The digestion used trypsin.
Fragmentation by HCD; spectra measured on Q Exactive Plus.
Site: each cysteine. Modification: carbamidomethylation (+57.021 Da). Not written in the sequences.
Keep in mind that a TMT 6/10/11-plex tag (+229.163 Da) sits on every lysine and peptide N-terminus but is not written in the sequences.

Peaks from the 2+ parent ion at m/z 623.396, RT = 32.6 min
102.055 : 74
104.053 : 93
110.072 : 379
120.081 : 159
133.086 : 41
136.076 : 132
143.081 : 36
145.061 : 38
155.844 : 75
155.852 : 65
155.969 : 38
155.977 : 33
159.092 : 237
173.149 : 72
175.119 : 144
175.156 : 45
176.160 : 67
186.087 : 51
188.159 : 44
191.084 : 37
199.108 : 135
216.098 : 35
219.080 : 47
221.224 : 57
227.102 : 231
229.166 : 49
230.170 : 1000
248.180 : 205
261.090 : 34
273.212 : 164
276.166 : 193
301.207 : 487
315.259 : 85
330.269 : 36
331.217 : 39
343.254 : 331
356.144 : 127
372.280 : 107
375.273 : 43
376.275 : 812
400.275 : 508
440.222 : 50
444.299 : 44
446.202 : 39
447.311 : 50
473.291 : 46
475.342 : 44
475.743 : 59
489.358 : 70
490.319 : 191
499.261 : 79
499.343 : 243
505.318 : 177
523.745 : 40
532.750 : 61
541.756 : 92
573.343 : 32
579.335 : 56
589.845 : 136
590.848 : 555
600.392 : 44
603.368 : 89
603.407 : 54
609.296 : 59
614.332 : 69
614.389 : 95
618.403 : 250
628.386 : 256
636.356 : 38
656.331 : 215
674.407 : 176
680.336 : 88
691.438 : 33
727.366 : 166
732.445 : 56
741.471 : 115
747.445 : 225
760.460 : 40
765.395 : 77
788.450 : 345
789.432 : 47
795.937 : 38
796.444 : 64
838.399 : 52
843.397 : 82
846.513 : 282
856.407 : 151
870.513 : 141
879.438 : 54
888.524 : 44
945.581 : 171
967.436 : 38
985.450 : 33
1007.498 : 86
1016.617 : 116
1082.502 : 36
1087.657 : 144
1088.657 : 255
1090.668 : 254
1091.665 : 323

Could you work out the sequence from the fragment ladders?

A neutral mass of 1244.777 Da follows from the precursor at m/z 623.396 with charge 2+.

y-ion ladder, read starting at the C-terminus, from H2O plus a proton (19.018):
y1 376.275: +357.257 = K(+229.16)
y2 505.318: +129.043 = E
y3 618.403: +113.085 = L/I
y4 747.445: +129.042 = E
y5 846.513: +99.068 = V
y6 945.581: +99.068 = V
MH+ - last y ion: 300.20 = A with the terminal +229.16

b ladder from the N-terminus, baseline proton = 1.007:
b1 301.207: +300.200 = A with the terminal +229.16
b2 400.275: +99.068 = V
b3 499.343: +99.068 = V
b4 628.386: +129.043 = E
b5 741.471: +113.085 = L/I
b6 870.513: +129.042 = E
What is left from the last b ion to MH+ less water: 357.26 = K(+229.16)

So the match is AVVELEK, and its mass works out to 1244.775 Da. These steps cannot tell L from I.

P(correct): 99%
Assignments:
mz,ion
102.055,E immonium
230.170,whole tag
273.212,a1
301.207,b1
372.280,a2
376.275,y1
400.275,b2
473.291,y6++
499.343,b3
505.318,y2
600.392,y3-H2O
614.389,precursor-H2O++
618.403,y3
628.386,b4
741.471,b5
747.445,y4
846.513,y5
870.513,b6
945.581,y6